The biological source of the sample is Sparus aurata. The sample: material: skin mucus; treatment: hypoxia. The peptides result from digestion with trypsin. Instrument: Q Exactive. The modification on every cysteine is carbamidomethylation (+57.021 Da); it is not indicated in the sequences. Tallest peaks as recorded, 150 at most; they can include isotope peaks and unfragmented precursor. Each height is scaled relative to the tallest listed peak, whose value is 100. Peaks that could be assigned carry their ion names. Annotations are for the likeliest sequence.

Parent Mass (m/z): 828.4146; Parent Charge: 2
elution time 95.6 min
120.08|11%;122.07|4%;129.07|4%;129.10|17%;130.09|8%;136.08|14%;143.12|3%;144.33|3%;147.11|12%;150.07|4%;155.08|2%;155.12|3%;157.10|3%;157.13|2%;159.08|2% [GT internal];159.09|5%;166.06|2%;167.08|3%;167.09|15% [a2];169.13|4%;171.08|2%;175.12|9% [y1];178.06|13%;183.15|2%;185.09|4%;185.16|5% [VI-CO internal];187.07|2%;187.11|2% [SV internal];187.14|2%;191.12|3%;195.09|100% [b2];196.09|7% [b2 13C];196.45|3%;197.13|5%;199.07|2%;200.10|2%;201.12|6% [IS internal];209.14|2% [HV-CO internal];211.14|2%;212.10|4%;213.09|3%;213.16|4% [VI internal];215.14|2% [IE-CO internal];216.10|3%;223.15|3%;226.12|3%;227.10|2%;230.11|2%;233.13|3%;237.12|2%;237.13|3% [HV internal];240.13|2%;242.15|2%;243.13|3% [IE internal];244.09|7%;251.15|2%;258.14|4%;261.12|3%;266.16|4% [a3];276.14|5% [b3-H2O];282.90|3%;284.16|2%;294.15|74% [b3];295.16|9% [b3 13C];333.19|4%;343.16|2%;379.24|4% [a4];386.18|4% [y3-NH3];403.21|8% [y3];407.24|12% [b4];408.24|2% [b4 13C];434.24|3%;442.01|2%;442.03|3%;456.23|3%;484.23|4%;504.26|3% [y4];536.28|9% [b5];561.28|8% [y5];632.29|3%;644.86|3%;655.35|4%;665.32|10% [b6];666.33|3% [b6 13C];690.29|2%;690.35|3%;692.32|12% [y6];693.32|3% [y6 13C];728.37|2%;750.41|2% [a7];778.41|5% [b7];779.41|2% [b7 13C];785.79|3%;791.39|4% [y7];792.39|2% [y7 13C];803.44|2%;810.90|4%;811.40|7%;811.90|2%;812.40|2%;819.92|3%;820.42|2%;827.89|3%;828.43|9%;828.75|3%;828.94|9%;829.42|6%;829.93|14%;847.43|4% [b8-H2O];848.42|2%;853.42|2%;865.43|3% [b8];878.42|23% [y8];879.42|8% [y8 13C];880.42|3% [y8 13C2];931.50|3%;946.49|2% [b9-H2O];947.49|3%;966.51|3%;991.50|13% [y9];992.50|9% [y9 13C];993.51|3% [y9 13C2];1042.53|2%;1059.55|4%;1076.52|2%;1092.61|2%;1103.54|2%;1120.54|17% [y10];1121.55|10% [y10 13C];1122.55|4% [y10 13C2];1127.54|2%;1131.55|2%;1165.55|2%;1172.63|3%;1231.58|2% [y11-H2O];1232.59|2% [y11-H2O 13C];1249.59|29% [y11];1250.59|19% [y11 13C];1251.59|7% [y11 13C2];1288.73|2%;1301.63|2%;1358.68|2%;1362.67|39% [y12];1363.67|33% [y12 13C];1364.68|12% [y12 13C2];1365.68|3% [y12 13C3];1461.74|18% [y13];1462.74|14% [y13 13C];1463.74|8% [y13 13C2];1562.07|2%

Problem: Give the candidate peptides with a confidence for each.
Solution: GHVIEEISVMGTPMR
Confidence: 99%